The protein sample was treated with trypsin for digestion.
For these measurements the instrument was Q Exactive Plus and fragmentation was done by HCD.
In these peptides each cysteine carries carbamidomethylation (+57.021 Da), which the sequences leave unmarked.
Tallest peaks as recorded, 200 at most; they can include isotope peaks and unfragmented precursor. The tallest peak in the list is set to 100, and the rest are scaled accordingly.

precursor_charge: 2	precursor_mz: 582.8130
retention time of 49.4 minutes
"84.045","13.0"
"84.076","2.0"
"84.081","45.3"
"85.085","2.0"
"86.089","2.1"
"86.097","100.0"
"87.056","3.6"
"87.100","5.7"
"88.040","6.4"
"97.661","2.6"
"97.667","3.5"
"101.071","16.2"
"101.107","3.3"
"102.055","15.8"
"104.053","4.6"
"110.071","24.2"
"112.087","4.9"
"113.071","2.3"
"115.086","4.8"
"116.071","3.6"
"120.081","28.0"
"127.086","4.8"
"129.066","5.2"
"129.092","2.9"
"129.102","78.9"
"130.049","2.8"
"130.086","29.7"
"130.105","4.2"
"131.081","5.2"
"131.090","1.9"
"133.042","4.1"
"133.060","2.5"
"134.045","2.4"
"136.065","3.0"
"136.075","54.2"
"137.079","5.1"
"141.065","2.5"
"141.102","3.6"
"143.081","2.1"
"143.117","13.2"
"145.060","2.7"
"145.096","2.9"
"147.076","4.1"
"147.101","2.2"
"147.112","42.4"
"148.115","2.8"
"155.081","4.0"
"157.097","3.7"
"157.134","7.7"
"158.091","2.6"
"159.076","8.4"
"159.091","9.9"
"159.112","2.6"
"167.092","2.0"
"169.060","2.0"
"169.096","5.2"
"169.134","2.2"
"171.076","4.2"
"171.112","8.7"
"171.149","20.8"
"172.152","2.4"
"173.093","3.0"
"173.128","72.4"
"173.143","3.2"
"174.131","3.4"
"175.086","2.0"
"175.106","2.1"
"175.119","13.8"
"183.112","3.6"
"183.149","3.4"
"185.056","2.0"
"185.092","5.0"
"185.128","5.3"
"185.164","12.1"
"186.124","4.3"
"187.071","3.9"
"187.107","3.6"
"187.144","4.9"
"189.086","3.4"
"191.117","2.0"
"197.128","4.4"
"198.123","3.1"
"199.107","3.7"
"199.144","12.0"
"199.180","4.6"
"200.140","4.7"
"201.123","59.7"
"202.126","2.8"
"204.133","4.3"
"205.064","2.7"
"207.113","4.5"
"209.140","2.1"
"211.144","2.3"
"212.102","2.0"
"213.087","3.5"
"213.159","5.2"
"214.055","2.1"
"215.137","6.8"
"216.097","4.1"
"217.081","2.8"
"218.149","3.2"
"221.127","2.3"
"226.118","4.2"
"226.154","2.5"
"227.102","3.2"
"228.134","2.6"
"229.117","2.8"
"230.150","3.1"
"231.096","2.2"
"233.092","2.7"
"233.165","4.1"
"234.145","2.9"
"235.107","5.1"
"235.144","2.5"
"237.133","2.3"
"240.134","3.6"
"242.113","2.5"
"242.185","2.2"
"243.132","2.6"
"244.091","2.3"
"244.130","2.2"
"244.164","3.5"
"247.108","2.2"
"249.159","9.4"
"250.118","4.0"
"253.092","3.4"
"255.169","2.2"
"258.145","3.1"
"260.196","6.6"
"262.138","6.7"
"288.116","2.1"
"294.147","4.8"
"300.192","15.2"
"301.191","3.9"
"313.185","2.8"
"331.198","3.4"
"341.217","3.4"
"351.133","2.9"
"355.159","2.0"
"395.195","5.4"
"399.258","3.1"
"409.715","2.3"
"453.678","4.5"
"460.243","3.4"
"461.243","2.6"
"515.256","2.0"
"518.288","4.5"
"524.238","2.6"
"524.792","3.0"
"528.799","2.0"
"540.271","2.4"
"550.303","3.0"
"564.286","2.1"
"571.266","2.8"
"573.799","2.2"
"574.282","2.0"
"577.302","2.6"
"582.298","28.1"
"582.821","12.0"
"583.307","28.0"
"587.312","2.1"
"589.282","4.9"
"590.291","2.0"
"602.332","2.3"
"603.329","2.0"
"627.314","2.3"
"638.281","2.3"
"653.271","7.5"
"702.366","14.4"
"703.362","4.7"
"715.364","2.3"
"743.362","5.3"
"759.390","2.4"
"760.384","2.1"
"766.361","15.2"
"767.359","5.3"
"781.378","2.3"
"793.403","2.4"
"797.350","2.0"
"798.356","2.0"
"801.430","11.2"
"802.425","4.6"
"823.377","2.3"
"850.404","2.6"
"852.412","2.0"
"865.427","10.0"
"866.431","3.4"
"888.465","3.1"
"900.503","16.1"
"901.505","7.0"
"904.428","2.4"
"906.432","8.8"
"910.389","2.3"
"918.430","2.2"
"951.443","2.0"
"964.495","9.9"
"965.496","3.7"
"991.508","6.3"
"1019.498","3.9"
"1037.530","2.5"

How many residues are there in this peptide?
It has 10 residues.

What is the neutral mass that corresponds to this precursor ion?
1163.611 Da, calculated as (m/z − 1.00728) × 2.

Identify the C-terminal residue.
Lysine, i.e. K.

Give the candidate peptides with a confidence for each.
TVVVIEETM(ox)K - 0.99

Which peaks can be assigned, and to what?
86.097 = imm L/I, 129.102 = y1-18, 173.128 = a2, 201.123 = b2, 84.081 = imm K-17, 147.112 = y1, 130.086 = y1-17, 900.503 = y8-64, 102.055 = imm E, 300.192 = b3, 766.361 = y6, 702.366 = y6-64, 84.045 = imm E-18, 801.430 = y7-64, 865.427 = y7, 964.495 = y8, 901.505 = y8-64 iso1, 87.100 = imm L/I iso1, 395.195 = y3, 767.359 = y6 iso1, 589.282 = y5-64, 294.147 = y2, 104.053 = imm M, 130.105 = y1-18 iso1, 301.191 = b3 iso1, 965.496 = y8 iso1, 183.112 = b2-18, 866.431 = y7 iso1, 331.198 = y3-64, 174.131 = a2 iso1, 101.107 = imm K, 230.150 = y2-64, 399.258 = b4, 202.126 = b2 iso1, 148.115 = y1 iso1, 524.238 = y4, 573.799 = p-18^2, 85.085 = imm K-17 iso1, 590.291 = y5-64 iso1, 131.090 = y1-17 iso1

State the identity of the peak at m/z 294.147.
The peak at m/z 294.147 comes from y2, that is, the last 2 residues (MK), charge 1+.

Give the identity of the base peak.
It is imm L/I at m/z 86.097: the immonium ion of leucine or isoleucine.